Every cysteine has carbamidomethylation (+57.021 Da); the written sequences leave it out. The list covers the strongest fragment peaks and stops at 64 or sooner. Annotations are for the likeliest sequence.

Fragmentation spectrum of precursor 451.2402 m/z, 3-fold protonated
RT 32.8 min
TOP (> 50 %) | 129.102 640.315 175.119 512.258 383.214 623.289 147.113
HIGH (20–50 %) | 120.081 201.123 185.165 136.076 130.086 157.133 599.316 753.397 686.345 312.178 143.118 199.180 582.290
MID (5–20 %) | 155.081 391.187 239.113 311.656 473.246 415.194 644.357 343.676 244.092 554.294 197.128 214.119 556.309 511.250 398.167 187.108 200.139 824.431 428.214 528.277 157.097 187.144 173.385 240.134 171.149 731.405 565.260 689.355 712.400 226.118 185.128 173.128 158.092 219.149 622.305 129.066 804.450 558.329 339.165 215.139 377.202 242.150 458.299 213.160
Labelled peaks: y1 at 175.12 | y2 at 312.18 | y3 at 383.21 | y4 at 512.26 | y5 at 640.32 | y6 at 753.40 | y6²⁺ at 377.20 | y7 at 824.43 | b3 at 415.19 | b4 at 528.28 | b5 at 599.32 | b6 at 712.40 | y1-NH3 at 158.09 | y5-H2O at 622.31 | y5-NH3 at 623.29 | y5-H2O²⁺ at 311.66 | b3-NH3 at 398.17 | b4-NH3 at 511.25 | b5-NH3 at 582.29 | int IA-CO at 157.13 | int IA at 185.13 | int IQ at 242.15 | int EN at 244.09 | int ENIA at 428.21
What it could be:
* [+43.0058]-KENIAIQEAHR (confidence 0.30)
* anything else (confidence 0.70)

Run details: Conditions of this sample: organism: human gut microbiota; material: fecal microbes (stool). Digestion protease: trypsin. Instrument and fragmentation method: Orbitrap Fusion, HCD.